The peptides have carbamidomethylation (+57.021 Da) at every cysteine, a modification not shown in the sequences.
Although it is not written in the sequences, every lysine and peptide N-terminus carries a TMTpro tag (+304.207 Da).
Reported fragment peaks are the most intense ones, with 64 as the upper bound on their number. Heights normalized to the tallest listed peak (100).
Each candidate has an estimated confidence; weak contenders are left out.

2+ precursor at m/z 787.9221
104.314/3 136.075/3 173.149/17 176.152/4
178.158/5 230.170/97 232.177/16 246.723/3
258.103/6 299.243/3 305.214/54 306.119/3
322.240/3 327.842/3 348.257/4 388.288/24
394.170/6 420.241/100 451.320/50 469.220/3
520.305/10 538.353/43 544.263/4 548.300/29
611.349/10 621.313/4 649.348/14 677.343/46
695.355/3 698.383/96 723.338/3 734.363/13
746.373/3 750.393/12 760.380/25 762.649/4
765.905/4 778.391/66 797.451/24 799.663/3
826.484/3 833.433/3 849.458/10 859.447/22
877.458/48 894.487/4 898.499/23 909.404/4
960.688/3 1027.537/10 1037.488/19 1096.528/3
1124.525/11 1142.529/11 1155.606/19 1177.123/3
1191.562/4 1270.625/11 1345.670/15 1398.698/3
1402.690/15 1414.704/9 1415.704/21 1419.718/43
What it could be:
#1 DQETVCSK: 0.99
Modifications: only the fixed ones
Molecular formula: C53[13C]14H113N13[15N]4O23S
Theoretical neutral mass: 1573.8267 Da
Intensity explained: 63%
Backbone bonds with an ion: 7 of 7
Protein match: Transient receptor potential cation channel subfamily M member 7 (TRPM7, Q96QT4)
Residues: 1421-1428
Species: Homo sapiens
Residues the ladder does not order: none
Identified fragments:
- b1, 420.241
- y3, 698.383
- b4, 778.391
- tag ion, 305.214
- y1, 451.320
- b5, 877.458
- b3, 677.343
- y2, 538.353
- b2, 548.300
- b4-H2O, 760.380
- y4, 797.451
- y5, 898.499
- b5-H2O, 859.447
- b6, 1037.488
- y7, 1155.606
- a3, 649.348
- a4, 750.393
- b7, 1124.525
- y6, 1027.537
- a2, 520.305
- a7, 1096.528

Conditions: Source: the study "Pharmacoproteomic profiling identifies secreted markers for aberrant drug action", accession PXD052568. The sample was sourced from Homo sapiens. The sample: strain: HepaRG. Peptides were produced with trypsin as the protease.